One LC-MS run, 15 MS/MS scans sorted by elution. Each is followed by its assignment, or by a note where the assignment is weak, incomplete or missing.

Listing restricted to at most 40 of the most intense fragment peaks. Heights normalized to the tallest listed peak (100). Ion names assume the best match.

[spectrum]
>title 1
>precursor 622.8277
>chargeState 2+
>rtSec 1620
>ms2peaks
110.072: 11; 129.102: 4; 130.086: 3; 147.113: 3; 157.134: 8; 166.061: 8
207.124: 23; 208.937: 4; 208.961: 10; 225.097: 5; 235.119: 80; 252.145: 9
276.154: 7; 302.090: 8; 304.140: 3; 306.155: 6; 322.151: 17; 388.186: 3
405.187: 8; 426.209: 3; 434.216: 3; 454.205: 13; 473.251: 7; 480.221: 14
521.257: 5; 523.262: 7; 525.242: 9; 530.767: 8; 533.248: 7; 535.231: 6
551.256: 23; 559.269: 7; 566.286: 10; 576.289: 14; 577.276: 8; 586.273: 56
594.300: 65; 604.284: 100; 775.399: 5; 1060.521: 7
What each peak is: 147.113 y(1) +K; 276.154 y(2) +E; 775.399 y(6); 473.251 y(8)++ +GL; 1060.521 y(9) +D; 530.767 y(9)++; 566.286 y(10)++ +A; 129.102 y(1)-H2O; 130.086 y(1)-NH3; 157.134 a(2)
Top hit: LADGLKQNEEK
Certainty: good, 90%
PTMs: none; Molecular formula: C52H89N15O20; Calculated monoisotopic mass: 1243.6408 Da; From protein: Cell division protein DivIVA (BSQ49_07445, A0A3Q8CYT3); Residues: 46-56; Neutral mass: 1243.641 Da

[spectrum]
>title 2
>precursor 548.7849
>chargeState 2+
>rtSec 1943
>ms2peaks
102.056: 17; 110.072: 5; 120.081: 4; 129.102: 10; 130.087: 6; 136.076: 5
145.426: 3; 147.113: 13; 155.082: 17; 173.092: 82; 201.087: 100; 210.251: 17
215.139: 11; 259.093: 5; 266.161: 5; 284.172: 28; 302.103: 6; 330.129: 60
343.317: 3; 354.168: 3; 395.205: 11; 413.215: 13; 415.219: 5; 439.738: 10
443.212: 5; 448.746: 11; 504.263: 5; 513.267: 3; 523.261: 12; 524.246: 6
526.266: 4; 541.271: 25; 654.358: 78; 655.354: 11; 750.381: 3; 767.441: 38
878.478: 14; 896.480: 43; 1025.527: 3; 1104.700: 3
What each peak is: 147.113 y(1) +K; 284.172 y(2) +H; 413.215 y(3) +E; 541.271 y(4) +Q; 654.358 y(5) +L; 767.441 y(6) +I; 896.480 y(7) +E; 448.746 y(7)++; 1025.527 y(8) +E; 513.267 y(8)++; 201.087 b(2) +AE; 330.129 b(3) +E; 443.212 b(4) +I; 129.102 y(1)-H2O; 130.087 y(1)-NH3; 266.161 y(2)-H2O; 395.205 y(3)-H2O; 523.261 y(4)-H2O; 524.246 y(4)-NH3; 878.478 y(7)-H2O; 439.738 y(7)-H2O++; 504.263 y(8)-H2O++; 173.092 a(2); 415.219 a(4); 259.093 int EE; 102.056 Imm-E; 110.072 Imm-H
Top hit: AEEILQEHK
Certainty: firm, 99%
PTMs: none; Molecular formula: C47H77N13O17; Calculated monoisotopic mass: 1095.5560 Da; From protein: Inosine-5'-monophosphate dehydrogenase (guaB, A0A3Q8CZ81); Residues: 176-184; Neutral mass: 1095.555 Da

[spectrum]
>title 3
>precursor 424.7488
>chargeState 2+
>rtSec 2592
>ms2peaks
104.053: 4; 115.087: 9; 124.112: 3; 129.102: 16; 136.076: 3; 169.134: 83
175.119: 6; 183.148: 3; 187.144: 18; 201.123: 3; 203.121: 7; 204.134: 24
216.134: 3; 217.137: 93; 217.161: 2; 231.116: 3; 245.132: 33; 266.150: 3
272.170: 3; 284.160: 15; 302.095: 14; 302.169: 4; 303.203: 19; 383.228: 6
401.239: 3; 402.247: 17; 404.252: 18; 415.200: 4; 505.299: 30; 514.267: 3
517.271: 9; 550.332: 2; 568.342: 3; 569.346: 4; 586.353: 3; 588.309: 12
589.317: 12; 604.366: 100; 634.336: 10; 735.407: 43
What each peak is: 204.134 y(2) +GK; 303.203 y(3) +V; 404.252 y(4) +T; 505.299 y(5) +T; 604.366 y(6) +V; 735.407 y(7) +M; 245.132 b(2) +IM; 129.102 y(1)-H2O; 586.353 y(6)-H2O; 217.137 a(2); 201.123 int VT; 203.121 int MV-CO; 231.116 int MV; 284.160 int VTT-H2O; 302.169 int VTT; 401.239 int VTTV; 104.053 Imm-M
Top hit: IMVTTVGK
Certainty: firm, 99%
PTMs: none; Molecular formula: C37H69N9O11S; Calculated monoisotopic mass: 847.4837 Da; From protein: DNA-directed RNA polymerase subunit beta' (rpoC, A0A3Q8CS41); Residues: 559-566; Neutral mass: 847.483 Da
Likely also present: AASKPIIADGGIR, charge 3, m/z 423.58; its peaks: 175.119 y(1); 402.247 y(4); 517.271 y(5); 568.342 b(6); 588.309 y(6)

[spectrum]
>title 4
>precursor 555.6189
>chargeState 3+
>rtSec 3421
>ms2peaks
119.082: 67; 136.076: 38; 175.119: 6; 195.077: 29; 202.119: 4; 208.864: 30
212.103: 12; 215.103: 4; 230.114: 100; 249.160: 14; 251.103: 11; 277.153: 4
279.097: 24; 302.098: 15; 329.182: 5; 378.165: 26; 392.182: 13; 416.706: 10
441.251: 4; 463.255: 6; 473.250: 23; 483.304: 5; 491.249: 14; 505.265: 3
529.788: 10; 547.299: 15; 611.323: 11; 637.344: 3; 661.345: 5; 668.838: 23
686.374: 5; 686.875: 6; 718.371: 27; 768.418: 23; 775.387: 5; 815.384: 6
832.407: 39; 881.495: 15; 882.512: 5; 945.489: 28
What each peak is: 832.407 y(6); 416.706 y(6)++; 945.489 y(7) +I; 473.250 y(7)++; 637.344 y(10)++ +LTN; 277.153 b(2) +LY; 392.182 b(3) +D; 505.265 b(4) +L; 815.384 y(6)-NH3; 249.160 a(2); 136.076 Imm-Y
Top hit: LYDLTNIEELQWK
Certainty: speculative, 35%
Neutral mass: 1663.835 Da

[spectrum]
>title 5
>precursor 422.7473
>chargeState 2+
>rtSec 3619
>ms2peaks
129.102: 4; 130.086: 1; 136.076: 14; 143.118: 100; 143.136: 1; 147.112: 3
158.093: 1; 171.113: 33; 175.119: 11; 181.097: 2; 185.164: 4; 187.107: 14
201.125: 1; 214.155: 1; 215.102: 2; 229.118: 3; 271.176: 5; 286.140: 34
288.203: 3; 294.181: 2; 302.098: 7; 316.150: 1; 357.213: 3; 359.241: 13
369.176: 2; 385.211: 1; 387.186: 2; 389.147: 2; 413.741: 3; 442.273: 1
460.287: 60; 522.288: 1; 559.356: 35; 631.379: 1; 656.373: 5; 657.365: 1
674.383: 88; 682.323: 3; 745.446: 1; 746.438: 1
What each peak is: 175.119 y(1) +R; 288.203 y(2) +I; 359.241 y(3) +A; 460.287 y(4) +T; 559.356 y(5) +V; 674.383 y(6) +D; 171.113 b(2) +GL; 286.140 b(3) +D; 385.211 b(4) +V; 158.093 y(1)-NH3; 271.176 y(2)-NH3; 442.273 y(4)-H2O; 656.373 y(6)-H2O; 143.118 a(2); 357.213 a(4); 413.741 precursor-H2O++; 187.107 int DV-CO; 201.125 int VT; 215.102 int DV; 229.118 int LD; 316.150 int DVT; 387.186 int DVTA
Top hit: GLDVTAIR
Certainty: firm, 99%
PTMs: none; Molecular formula: C36H65N11O12; Calculated monoisotopic mass: 843.4814 Da; From protein: DNA-directed RNA polymerase subunit beta' (rpoC, A0A3Q8CS41); Residues: 825-832; Neutral mass: 843.480 Da

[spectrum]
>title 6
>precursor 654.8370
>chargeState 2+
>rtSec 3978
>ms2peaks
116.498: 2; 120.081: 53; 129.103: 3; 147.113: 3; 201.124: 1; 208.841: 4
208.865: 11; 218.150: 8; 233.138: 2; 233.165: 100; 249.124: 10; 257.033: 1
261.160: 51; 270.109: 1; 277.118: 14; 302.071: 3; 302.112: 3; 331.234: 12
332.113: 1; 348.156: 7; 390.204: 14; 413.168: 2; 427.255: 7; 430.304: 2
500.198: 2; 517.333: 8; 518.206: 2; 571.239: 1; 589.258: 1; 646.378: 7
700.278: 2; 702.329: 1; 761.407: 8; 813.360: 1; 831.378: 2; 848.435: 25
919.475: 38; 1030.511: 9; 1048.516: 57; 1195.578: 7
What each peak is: 147.113 y(1) +K; 218.150 y(2) +A; 331.234 y(3) +I; 430.304 y(4) +V; 517.333 y(5) +S; 646.378 y(6) +E; 761.407 y(7) +D; 848.435 y(8) +S; 919.475 y(9) +A; 1048.516 y(10) +E; 1195.578 y(11) +F; 261.160 b(2) +LF; 390.204 b(3) +E; 129.103 y(1)-H2O; 201.124 y(2)-NH3; 1030.511 y(10)-H2O; 233.165 a(2); 249.124 int FE-CO; 277.118 int FE; 348.156 int FEA; 120.081 Imm-F
Top hit: LFEASDESVIAK
Certainty: firm, 99%
PTMs: none; Molecular formula: C58H93N13O21; Calculated monoisotopic mass: 1307.6609 Da; From protein: Acetate kinase (ackA, A0A3S6QMF0); Residues: 18-29; Neutral mass: 1307.659 Da

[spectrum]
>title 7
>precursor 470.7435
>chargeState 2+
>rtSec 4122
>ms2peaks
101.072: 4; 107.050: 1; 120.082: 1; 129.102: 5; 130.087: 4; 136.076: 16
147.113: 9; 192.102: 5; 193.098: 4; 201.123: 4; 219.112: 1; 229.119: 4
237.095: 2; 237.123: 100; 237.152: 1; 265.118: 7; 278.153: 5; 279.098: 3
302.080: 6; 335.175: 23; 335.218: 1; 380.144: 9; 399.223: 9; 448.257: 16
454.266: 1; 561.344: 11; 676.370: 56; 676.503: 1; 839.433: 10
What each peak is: 147.113 y(1) +K; 278.153 y(2) +M; 335.175 y(3) +G; 448.257 y(4) +I; 561.344 y(5) +I; 676.370 y(6) +D; 839.433 y(7) +Y; 265.118 b(2) +TY; 380.144 b(3) +D; 129.102 y(1)-H2O; 130.087 y(1)-NH3; 237.123 a(2); 201.123 int DI-CO; 229.119 int DI; 279.098 int YD; 399.223 int DIIG; 136.076 Imm-Y
Top hit: TYDIIGMK
Certainty: firm, 99%
PTMs: none; Molecular formula: C42H69N9O13S; Calculated monoisotopic mass: 939.4736 Da; From protein: Carbonate dehydratase (BSQ49_02150, A0A3S6QMD1); Residues: 4-11; Neutral mass: 939.472 Da

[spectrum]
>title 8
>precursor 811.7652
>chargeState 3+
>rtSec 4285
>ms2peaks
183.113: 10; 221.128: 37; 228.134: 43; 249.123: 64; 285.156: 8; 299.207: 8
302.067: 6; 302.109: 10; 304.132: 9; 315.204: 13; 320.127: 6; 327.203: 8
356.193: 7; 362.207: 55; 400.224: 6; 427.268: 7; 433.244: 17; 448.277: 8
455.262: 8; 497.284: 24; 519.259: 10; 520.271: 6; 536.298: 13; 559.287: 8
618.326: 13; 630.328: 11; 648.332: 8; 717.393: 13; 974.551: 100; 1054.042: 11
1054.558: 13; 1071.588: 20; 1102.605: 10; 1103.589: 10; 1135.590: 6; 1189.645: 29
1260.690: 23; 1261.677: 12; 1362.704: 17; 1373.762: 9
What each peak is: 315.204 y(3) +PAK; 519.259 y(5) +GM(ox); 618.326 y(6) +V; 717.393 y(7) +V; 1071.588 y(11); 536.298 y(11)++; 1054.042 y(22)++; 1103.589 y(23)++ +V; 228.134 b(3) +GAV; 327.203 b(4) +V; 455.262 b(6) +GA; 1362.704 b(15); 400.224 y(8)-NH3++; 1054.558 y(11)-NH3; 299.207 a(4); 427.268 a(6); 285.156 int VGAG; 304.132 int VGM(ox)
Top hit: GAVVGAGAVVTHDVEPGTVVVGM(ox)PAK
Certainty: good, 90%
PTMs: oxidation on M23; Molecular formula: C106H177N29O34S; Calculated monoisotopic mass: 2432.2733 Da; From protein: 2,3,4,5-tetrahydropyridine-2,6-dicarboxylate N-acetyltransferase (dapH, A0A3Q8CT70); Residues: 189-214; Neutral mass: 2432.274 Da
Likely also present: TFLASQPNTTLTTVK, charge 2, m/z 811.44; its peaks: 249.123 b(2); 362.207 b(3); 433.244 b(4); 448.277 y(4); 648.332 b(6); 974.551 y(9); 1102.605 y(10); 1189.645 y(11); 1373.762 y(13)

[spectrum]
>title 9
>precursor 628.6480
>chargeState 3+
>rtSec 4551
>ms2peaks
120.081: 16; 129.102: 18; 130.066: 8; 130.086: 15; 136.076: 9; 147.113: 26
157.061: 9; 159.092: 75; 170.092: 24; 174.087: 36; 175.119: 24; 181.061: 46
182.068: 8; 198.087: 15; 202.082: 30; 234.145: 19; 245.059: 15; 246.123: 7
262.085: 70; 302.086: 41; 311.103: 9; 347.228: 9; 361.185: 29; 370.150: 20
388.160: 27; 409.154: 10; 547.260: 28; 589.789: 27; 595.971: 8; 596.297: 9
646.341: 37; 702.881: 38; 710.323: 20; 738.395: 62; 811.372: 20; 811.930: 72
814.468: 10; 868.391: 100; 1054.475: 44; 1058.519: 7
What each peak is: 147.113 y(1) +K; 234.145 y(2) +S; 347.228 y(3) +L; 589.789 y(10)++; 646.341 y(11)++ +L; 702.881 y(12)++ +L; 738.395 y(13)++ +A; 811.930 y(14)++ +F; 262.085 b(2) +NM(ox); 409.154 b(3) +F; 129.102 y(1)-H2O; 130.086 y(1)-NH3; 198.087 b(2)-CH4SO; 245.059 b(2)-NH3; 120.081 Imm-F; 136.076 Imm-Y
Top hit: NM(ox)FALLNRPGYEDLSK
Certainty: firm, 99%
PTMs: oxidation on M2; Molecular formula: C83H130N22O26S; Calculated monoisotopic mass: 1882.9247 Da; From protein: Glucose-6-phosphate isomerase (pgi, A0A3S6QQ96); Residues: 427-442; Neutral mass: 1882.922 Da

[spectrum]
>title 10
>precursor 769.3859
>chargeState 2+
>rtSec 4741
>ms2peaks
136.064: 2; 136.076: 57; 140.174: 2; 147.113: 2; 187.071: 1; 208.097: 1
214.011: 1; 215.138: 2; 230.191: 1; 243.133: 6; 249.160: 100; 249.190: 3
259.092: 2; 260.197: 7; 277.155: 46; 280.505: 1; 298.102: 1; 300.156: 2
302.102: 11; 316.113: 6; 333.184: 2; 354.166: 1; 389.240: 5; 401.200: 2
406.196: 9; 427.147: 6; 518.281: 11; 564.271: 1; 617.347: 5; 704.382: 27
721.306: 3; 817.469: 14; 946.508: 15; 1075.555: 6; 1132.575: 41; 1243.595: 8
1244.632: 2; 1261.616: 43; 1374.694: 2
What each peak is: 147.113 y(1) +K; 260.197 y(2) +L; 389.240 y(3) +E; 518.281 y(4) +E; 617.347 y(5) +V; 704.382 y(6) +S; 817.469 y(7) +I; 946.508 y(8) +E; 1075.555 y(9) +E; 1132.575 y(10) +G; 1261.616 y(11) +E; 1374.694 y(12) +L; 277.155 b(2) +YL; 406.196 b(3) +E; 721.306 b(6) +GEE; 1243.595 y(11)-H2O; 249.160 a(2); 187.071 int EG; 215.138 int LE-CO; 243.133 int LE; 259.092 int EE; 298.102 int EGE-H2O; 300.156 int LEG; 316.113 int EGE; 136.076 Imm-Y
Top hit: YLEGEEISVEELK
Certainty: firm, 99%
PTMs: none; Molecular formula: C68H108N14O26; Calculated monoisotopic mass: 1536.7559 Da; From protein: Elongation factor G (fusA, A0A3Q8C8L0); Residues: 232-244; Neutral mass: 1536.757 Da

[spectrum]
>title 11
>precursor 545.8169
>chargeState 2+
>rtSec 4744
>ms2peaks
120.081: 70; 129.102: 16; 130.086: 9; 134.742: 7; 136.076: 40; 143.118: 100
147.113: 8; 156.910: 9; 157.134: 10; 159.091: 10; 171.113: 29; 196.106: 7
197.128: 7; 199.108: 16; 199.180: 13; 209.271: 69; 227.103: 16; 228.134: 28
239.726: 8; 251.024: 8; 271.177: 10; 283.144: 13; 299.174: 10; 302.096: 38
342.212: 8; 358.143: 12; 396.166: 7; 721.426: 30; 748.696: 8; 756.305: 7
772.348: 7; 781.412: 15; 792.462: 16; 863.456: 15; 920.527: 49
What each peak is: 147.113 y(1) +K; 721.426 y(7); 792.462 y(8) +A; 920.527 y(10) +GA; 171.113 b(2) +GI; 228.134 b(3) +G; 299.174 b(4) +A; 129.102 y(1)-H2O; 130.086 y(1)-NH3; 143.118 a(2); 271.177 a(4); 120.081 Imm-F
Top hit: GIGAATALAFAK
Certainty: good, 90%
PTMs: none; Molecular formula: C50H83N13O14; Calculated monoisotopic mass: 1089.6182 Da; From protein: 3-oxoacyl-[acyl-carrier-protein] reductase (BSQ49_03610, A0A3Q8CLK0); Residues: 16-27; Neutral mass: 1089.619 Da

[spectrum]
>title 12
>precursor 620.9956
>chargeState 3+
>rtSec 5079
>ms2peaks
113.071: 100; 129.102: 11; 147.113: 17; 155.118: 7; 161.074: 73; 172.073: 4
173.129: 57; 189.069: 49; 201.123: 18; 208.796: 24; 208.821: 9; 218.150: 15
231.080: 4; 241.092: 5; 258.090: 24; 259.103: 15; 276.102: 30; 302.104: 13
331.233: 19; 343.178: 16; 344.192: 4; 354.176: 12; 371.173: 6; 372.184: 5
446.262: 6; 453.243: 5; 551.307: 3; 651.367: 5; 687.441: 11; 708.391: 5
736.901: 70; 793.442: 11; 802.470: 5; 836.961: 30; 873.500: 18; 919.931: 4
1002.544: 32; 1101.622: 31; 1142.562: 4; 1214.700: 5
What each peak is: 147.113 y(1) +K; 218.150 y(2) +A; 331.233 y(3) +L; 446.262 y(4) +D; 687.441 y(6) +KI; 802.470 y(7) +D; 873.500 y(8) +A; 1002.544 y(9) +E; 1101.622 y(10) +V; 551.307 y(10)++; 1214.700 y(11) +L; 651.367 y(12)++ +S; 708.391 y(13)++ +N; 736.901 y(14)++ +G; 793.442 y(15)++ +I; 836.961 y(16)++ +S; 189.069 b(2) +GM; 276.102 b(3) +S; 129.102 y(1)-H2O; 201.123 y(2)-NH3; 258.090 b(3)-H2O; 371.173 b(4)-H2O; 161.074 a(2); 172.073 int GN; 241.092 int GNS-H2O; 259.103 int GNS
Top hit: GMSIGNSLVEADKIDLAK
Certainty: firm, 99%
PTMs: none; Molecular formula: C79H137N21O28S; Calculated monoisotopic mass: 1859.9663 Da; From protein: Phosphoglycerate kinase (pgk, A0A3Q8C902); Residues: 236-253; Neutral mass: 1859.965 Da

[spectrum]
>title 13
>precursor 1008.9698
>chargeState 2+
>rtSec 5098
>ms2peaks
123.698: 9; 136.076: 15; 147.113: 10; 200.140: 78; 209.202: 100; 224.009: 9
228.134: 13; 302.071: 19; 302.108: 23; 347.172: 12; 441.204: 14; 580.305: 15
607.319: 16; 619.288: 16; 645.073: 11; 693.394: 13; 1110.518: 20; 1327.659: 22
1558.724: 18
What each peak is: 147.113 y(1) +K; 580.305 y(5); 693.394 y(6) +L; 1327.659 y(12); 1558.724 y(14) +AC(cam); 136.076 Imm-Y
Top hit: TGNSVAC(cam)FDDSAVLNYGVK
Certainty: good, 90%
PTMs: carbamidomethylation on C7; Molecular formula: C86H133N23O31S; Calculated monoisotopic mass: 2015.9259 Da; From protein: Glutamine ABC transporter substrate-binding protein (BSQ49_09245, A0A3S6QVP1); Residues: 177-195; Neutral mass: 2015.925 Da

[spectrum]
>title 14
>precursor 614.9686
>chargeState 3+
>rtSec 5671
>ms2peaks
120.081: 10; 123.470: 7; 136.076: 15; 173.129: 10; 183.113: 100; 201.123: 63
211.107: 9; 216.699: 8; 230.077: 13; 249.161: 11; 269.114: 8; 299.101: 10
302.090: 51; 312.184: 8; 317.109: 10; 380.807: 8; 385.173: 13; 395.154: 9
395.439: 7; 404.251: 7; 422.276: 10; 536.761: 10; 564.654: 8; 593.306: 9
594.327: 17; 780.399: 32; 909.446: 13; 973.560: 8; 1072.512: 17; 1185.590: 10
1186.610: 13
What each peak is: 422.276 y(3) +KFK; 594.327 y(5) +GD; 780.399 y(6) +W; 909.446 y(7) +E; 1072.512 y(8) +Y; 536.761 y(8)++; 1185.590 y(9) +L; 593.306 y(9)++; 211.107 b(2)-H2O; 201.123 a(2); 230.077 int DN; 299.101 int DNS-H2O; 317.109 int DNS; 120.081 Imm-F; 136.076 Imm-Y
Top hit: EVDNSILYEWGDKFK
Certainty: good, 90%
PTMs: none; Molecular formula: C85H123N19O27; Calculated monoisotopic mass: 1841.8836 Da; From protein: Phosphosugar isomerase (BSQ50_11575, A0A3Q8CI18); Residues: 98-112; Neutral mass: 1841.884 Da

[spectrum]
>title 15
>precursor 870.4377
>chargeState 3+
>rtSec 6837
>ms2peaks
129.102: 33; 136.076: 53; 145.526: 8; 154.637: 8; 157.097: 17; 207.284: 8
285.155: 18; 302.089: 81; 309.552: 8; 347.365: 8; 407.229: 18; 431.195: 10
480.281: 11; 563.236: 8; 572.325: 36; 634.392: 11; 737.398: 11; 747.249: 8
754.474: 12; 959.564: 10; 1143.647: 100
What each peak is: 407.229 y(3) +PYK; 634.392 y(5) +VK; 959.564 y(8) +PLD; 480.281 y(8)++; 1143.647 y(10) +PS; 572.325 y(10)++; 157.097 b(2) +GV; 285.155 b(3) +Q; 563.236 b(5) +MM(ox); 129.102 a(2); 136.076 Imm-Y
Top hit: GVQMM(ox)LDAVNDYLPSPLDVKPYK
Certainty: tentative, 60%
Next best: GVQM(ox)MLDAVNDYLPSPLDVKPYK, speculative, 30%
Neutral mass: 2608.291 Da

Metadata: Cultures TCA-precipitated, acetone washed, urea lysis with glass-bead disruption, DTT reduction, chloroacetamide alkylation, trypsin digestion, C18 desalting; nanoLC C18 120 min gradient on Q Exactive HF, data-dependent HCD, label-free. The sample: organism: Liquorilactobacillus hordei; strain: TMW 1.1822; material: whole culture cells; treatment: none (single culture); time: 10 hour; medium: water kefir medium. The enzyme used for digestion was trypsin. Which instrument and fragmentation? Q Exactive HF and HCD.